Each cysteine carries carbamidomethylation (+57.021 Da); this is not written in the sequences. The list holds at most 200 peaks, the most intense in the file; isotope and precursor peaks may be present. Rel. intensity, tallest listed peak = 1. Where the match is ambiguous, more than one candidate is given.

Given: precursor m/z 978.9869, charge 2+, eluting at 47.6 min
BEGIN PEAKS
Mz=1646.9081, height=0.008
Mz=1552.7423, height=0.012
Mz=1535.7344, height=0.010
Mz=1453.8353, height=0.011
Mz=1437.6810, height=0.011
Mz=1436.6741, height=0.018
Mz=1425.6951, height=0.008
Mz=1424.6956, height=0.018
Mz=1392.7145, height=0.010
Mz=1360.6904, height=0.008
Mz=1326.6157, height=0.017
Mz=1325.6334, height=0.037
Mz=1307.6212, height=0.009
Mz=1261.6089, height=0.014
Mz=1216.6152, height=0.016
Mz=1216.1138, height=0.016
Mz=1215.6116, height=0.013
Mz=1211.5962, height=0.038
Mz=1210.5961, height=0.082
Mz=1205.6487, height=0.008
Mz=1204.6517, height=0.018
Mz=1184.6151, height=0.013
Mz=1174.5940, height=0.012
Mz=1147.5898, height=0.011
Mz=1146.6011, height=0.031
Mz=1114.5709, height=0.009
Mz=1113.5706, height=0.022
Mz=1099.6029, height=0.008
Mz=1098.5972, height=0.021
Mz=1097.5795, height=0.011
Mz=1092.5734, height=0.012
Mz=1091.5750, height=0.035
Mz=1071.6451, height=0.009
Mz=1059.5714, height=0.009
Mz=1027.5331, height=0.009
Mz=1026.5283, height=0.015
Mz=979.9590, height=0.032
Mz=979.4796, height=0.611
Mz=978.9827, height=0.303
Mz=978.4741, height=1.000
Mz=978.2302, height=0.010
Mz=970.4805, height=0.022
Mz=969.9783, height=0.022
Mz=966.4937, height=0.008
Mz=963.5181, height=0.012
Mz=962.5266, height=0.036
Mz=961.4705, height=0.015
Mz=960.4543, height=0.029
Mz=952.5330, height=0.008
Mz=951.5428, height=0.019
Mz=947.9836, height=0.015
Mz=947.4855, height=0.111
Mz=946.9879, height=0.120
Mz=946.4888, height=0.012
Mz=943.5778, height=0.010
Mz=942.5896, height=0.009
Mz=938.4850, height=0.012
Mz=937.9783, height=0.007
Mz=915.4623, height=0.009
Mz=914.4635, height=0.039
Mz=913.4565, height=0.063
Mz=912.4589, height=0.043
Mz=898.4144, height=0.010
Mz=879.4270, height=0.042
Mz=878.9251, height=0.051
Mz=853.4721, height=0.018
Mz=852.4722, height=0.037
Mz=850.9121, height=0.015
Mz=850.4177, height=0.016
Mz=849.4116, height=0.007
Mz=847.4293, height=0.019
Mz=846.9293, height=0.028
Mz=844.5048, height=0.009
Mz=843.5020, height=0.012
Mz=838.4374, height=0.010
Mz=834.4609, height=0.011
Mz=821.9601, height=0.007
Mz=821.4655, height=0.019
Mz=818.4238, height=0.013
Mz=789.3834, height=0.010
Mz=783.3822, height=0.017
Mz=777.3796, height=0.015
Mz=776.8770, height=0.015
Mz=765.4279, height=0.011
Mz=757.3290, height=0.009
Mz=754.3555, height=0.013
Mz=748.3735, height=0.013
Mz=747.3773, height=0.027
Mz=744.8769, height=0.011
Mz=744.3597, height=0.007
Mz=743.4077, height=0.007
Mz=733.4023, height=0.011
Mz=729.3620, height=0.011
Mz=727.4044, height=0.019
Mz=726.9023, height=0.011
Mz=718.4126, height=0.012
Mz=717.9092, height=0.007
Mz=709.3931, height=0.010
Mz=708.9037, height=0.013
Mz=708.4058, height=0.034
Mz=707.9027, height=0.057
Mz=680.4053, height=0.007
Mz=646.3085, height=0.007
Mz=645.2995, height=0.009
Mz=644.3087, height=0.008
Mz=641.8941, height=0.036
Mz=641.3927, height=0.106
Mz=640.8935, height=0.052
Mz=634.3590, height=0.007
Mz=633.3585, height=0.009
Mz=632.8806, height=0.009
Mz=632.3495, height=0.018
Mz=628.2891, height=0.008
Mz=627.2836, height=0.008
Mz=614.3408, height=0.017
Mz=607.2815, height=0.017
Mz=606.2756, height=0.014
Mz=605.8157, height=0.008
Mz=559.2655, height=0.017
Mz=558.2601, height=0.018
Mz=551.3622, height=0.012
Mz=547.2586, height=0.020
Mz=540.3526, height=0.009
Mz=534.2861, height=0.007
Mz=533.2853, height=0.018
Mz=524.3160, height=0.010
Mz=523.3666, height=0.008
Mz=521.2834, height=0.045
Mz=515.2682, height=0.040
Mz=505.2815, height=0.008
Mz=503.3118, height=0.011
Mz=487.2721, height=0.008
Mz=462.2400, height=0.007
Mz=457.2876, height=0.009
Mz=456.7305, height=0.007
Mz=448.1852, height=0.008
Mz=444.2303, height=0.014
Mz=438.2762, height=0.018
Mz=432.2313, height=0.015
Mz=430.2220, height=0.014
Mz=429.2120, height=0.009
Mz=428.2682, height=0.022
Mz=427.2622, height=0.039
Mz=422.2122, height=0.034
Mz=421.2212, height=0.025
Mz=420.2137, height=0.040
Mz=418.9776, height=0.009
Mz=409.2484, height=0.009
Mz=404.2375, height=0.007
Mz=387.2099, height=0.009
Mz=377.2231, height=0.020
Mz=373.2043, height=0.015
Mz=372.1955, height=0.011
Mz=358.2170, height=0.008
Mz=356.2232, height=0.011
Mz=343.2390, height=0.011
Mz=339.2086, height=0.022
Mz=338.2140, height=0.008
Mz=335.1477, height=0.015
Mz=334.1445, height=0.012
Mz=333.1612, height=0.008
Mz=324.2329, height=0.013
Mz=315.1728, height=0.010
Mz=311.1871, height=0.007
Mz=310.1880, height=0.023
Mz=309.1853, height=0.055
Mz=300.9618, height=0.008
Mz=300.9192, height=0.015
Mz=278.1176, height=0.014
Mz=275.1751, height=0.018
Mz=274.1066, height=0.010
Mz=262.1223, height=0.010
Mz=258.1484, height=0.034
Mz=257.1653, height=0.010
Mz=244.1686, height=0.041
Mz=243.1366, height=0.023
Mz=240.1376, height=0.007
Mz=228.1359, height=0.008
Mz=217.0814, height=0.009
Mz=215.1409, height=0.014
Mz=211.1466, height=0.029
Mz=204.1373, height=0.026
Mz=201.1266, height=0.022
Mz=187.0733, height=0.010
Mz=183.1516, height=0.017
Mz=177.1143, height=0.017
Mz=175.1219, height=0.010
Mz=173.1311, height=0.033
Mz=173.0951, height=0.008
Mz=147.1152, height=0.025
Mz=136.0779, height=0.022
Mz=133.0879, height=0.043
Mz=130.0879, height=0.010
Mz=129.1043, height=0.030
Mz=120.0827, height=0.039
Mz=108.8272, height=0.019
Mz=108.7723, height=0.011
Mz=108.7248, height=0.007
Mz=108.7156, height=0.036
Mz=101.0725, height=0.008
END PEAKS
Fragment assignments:
101.07  Q immonium
120.08  F immonium
129.10  y1-H2O
130.09  y1-NH3
147.12  y1
173.13  a2
201.13  b2
228.14  internal GAV
240.14  b3-H2O
257.17  y2-H2O
258.15  b3
262.12  internal GFG
275.18  y2
333.16  internal GFGA
387.21  b4-H2O
422.21  y3
444.23  b5-H2O
462.24  b5
505.28  a6
515.27  b6-H2O
521.28  y4
533.29  b6
534.29  b6 isotope
614.34  b7-H2O
632.35  b7
633.36  b7 isotope
634.36  b7 2nd isotope
729.36  b8-H2O
744.88  y14-CH4SO²⁺
747.38  b8
776.88  y14²⁺
777.38  y14²⁺ isotope
783.38  y6
846.93  y16-CH4SO²⁺
847.43  y16-CH4SO²⁺ isotope
850.42  y15²⁺
850.91  y15²⁺ isotope
878.93  y16²⁺
879.43  y16²⁺ isotope
898.41  y7
913.46  b10-H2O
914.46  b10-H2O isotope
915.46  b10-H2O 2nd isotope
946.99  prec-CH4SO²⁺
947.49  prec-CH4SO²⁺ isotope
947.98  prec-CH4SO²⁺ 2nd isotope
969.98  prec-H2O²⁺
970.48  prec-H2O²⁺ isotope
978.98  prec²⁺
979.48  prec²⁺ isotope
1059.57  b11
1146.60  a12
1174.59  b12
1210.60  y10
1211.60  y10 isotope
1307.62  y11-H2O
1325.63  y11
1360.69  y12-CH4SO
1424.70  y12
1425.70  y12 isotope
1552.74  y14
Proposed peptide: TVGFGAVDPSKDFDVM(ox)QK (prob. 99%)
Mods: oxidation on M16; Chemical formula: C86H133N21O29S; Monoisotopic mass: 1955.9299 Da; Mass error: +15.0 ppm; Share of listed intensity explained: 42%; Bonds covered: 13 of 17; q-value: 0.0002; Observed mass: 1955.959 Da; Residues the ladder does not order: T1-V2, P9-K11, F13-D14

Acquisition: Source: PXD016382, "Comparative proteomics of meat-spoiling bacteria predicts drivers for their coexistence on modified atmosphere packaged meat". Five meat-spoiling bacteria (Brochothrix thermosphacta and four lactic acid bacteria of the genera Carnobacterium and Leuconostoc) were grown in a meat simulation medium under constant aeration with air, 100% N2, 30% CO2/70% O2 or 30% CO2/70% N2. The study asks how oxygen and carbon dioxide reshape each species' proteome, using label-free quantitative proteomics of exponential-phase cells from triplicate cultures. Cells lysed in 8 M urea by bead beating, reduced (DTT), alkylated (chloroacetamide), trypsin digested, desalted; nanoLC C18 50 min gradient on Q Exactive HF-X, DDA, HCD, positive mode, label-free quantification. Sample conditions: material: bacterial cells; medium: meat simulation medium; time: exponential growth phase. Proteins were digested with trypsin. Fragmentation: HCD; instrument: Q Exactive HF-X.